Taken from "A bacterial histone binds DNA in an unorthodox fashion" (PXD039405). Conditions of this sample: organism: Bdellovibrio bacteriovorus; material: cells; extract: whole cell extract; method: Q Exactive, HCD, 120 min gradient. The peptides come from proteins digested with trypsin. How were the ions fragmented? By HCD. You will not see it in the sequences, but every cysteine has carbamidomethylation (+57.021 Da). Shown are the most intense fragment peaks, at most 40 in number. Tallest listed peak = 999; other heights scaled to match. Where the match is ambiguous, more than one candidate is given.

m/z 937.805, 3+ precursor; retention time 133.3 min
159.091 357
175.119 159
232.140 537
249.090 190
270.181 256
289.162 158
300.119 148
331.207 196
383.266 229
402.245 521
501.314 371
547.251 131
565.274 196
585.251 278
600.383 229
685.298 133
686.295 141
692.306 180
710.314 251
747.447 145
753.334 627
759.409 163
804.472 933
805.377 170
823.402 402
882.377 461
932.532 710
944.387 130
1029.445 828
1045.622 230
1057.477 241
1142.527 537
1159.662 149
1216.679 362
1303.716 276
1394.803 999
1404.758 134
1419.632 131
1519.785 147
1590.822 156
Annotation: y1+ (175.119); y2+ (232.140); y3+ (331.207); y4+ (402.245); y5+ (501.314); y6+ (600.383); y7+ (747.447); y8+ (804.472); y9+ (932.532); y10+ (1045.622); y11+ (1159.662); y12+ (1216.679); y13+ (1303.716); y14+ (1404.758); y15+ (1519.785); y16+ (1590.822); b2+ (249.090); b6+ (547.251); b7+ (710.314); b8+ (823.402); b7-H2O+ (692.306); int(VVA) (270.181); int(PDS) (300.119); int(PDSVAD) (585.251)
Interpretation: M[Oxidation]TAGGLYIPDSVADTSGNLQGFVVAVGR, probability 99%
Modifications: oxidation on M1 | Cleavages seen: 20 of 27 | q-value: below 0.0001 | Organism: Bdellovibrio bacteriovorus | Order not fixed by the main ion series: M1-T2, A3-L6, P9-V12
Probable second peptide in the scan: TGWTSSTPALENM[Oxidation]NYLFEGMFENR (3+), giving y2+ (289.162); y4+ (565.274); y6+ (753.334); y7+ (882.377); y8+ (1029.445); y9+ (1142.527); y11+ (1419.632)